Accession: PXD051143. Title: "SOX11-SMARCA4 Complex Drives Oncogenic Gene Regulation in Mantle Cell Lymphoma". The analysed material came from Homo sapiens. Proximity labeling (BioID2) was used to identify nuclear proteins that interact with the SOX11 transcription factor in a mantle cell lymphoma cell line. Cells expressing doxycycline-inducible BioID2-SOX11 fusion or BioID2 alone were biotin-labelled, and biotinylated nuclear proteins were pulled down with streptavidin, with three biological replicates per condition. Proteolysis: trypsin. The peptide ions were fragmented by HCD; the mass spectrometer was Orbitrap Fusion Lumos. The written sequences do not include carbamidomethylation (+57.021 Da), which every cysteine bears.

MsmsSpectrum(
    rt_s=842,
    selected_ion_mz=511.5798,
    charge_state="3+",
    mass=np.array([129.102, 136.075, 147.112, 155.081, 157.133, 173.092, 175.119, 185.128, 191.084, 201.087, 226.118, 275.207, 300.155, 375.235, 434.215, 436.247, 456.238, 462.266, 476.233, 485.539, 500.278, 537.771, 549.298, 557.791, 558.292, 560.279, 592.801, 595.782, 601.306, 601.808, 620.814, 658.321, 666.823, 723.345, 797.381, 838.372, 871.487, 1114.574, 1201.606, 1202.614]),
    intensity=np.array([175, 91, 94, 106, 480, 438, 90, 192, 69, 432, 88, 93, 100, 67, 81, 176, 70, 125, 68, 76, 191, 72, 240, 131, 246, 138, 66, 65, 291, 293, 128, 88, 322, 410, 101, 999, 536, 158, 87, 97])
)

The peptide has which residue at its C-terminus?
It is lysine (K).

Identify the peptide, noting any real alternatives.
AEMSN[+0.9840]GAPQELEKK
Assignment confidence: 99%

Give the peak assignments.
y1-H2O 129.102, y1 147.112, a2 173.092, b2 201.087, int GAP 226.118, y2 275.207, y7^2 436.247, y9^2 500.278, y10^2 557.791, y11^2 601.306, y11^2 13C 601.808, y12^2 666.823, y7 871.487, y10 1114.574, y11 1201.606, y11 13C 1202.614

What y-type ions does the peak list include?
y1, y2, y7, y9, y10, y11 and y12.

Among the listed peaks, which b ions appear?
b2.